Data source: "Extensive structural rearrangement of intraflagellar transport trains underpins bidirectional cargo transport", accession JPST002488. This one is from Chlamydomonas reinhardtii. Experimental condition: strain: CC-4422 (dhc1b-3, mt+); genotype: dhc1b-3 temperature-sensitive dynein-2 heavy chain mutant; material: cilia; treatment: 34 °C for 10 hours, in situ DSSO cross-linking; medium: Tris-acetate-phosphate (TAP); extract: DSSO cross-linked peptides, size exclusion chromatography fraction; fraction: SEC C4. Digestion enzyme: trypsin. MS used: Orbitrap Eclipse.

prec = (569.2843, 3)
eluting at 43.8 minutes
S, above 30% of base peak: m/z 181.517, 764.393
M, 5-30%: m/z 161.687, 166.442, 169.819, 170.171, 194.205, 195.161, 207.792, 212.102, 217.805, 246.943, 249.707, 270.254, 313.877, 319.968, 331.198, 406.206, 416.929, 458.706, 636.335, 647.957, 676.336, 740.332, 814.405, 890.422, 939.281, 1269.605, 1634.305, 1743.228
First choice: GTAAAAEADALGAGFTPSK, low, 60% / anything else, low, 40%
Annotated peaks: 212.10 [b3-H2O], 331.20 [y3], 636.34 [y6], 740.33 [b9-H2O], 764.39 [y8]